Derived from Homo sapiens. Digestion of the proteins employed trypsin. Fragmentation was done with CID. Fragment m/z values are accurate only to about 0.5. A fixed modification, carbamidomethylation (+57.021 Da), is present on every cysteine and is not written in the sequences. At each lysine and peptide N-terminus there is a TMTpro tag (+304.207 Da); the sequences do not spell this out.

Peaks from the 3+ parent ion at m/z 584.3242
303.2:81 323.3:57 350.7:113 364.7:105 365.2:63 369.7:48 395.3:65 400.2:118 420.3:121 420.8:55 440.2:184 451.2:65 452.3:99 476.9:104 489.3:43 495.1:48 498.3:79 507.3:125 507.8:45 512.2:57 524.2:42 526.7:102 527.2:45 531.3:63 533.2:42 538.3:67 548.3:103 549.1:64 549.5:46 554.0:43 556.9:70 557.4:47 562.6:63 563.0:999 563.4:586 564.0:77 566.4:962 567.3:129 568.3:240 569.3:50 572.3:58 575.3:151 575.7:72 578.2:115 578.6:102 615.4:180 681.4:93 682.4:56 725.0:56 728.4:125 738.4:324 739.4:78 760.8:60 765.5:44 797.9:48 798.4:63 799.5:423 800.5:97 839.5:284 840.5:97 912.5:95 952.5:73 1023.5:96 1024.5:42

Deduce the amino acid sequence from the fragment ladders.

At charge 3+, a precursor m/z of 584.3242 gives a neutral mass of 1749.951 Da.

The y ions, taken from the C-terminus, build up from water plus a proton (19.018):
y(n) 303.2: +284.2 = a gap (could be F + H, or H + M(+15.99), or Q + R, in either order)
y(n) 440.2: +137.0 = H
y(n) 568.3: +128.1 = Q
y(n) 681.4: +113.1 = L/I
y(n) 738.4: +57.0 = G
y(n) 839.5: +101.1 = T
y(n) 952.5: +113.0 = L/I
y(n) 1023.5: +71.0 = A
From the end of the y ladder to the whole peptide (MH+): 727.5 = unidentified residues

For the b series, read from the N-terminus and start from a proton (1.007):
b1 452.3: +451.3 = a mass that would fit F, or M(+15.99), after taking off the terminal +304.21
b2 615.4: +163.1 = Y
b3 728.4: +113.0 = L/I
b4 799.5: +71.1 = A
b5 912.5: +113.0 = L/I

So far the sequence reads <451.3>YLALTGLQH<284.2>, with masses in place of the unread parts. Leu and Ile weigh the same, so both are written L.

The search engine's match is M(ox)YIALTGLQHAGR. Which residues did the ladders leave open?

Gap 451.3 -> (tmtpro)-M(ox) (451.243)
Gap 284.2 -> AGR (284.160)
Its calculated mass is 1749.952 Da, and the precursor gives 1749.951.

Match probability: 99%
Marked peaks:
303.2: y3
369.7: y7^2
400.2: b4^2
420.3: y8^2
440.2: y4
452.3: b1
476.9: y9^2
507.3: b6^2
512.2: y10^2
568.3: y5
569.3: y5 13C
578.6: precursor-H2O^3
615.4: b2
681.4: y6
725.0: b10^2
728.4: b3
738.4: y7
739.4: y7 13C
799.5: b4
800.5: b4 13C
839.5: y8
840.5: y8 13C
912.5: b5
952.5: y9
1023.5: y10
1024.5: y10 13C